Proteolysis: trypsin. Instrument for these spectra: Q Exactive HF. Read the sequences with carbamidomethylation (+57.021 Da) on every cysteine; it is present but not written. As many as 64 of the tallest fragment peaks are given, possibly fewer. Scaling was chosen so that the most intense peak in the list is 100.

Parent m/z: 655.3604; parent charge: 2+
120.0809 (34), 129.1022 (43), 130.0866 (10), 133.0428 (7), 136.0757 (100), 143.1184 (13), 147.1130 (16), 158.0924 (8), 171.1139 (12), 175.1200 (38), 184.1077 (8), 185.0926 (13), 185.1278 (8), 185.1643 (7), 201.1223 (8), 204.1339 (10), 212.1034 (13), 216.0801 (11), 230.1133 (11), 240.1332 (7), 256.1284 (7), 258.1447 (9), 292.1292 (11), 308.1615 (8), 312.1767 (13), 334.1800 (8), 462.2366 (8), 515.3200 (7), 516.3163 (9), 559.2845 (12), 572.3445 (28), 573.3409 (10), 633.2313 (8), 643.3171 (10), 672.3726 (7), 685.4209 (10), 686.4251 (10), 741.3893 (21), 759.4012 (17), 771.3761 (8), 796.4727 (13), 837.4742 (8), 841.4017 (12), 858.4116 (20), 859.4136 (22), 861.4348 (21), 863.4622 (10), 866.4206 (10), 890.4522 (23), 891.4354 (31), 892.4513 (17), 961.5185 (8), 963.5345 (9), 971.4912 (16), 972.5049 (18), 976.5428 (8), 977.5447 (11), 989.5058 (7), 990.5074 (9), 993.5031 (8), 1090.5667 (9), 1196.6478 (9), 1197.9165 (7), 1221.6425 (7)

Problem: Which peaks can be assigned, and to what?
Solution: imm. Y (136.0757), y(1)-H2O+ (129.1022), y(6)+ (572.3445), b(8)+ (892.4513), y(1)+ (147.1130), a(2)+ (143.1184), b(2)+ (171.1139), y(1)-NH3+ (130.0866), y(2)+ (204.1339), y(7)+ (685.4209), y(11)+ (1196.6478), int(YQIG) (462.2366), b(3)+ (334.1800), y(9)+ (976.5428), b(9)+ (993.5031), y(5)+ (515.3200), int(GPT) (256.1284)

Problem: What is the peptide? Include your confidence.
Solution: IGYYQIGPTLGK - 0.99

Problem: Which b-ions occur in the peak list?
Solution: b2, b3, b8 and b9.

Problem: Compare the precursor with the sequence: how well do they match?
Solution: The deviation from the calculated m/z of 655.3612 is -1.2 ppm.

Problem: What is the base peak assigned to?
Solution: The annotation at m/z 136.0757 is imm. Y, which stands for the immonium ion of tyrosine.

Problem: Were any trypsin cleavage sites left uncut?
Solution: No missed sites.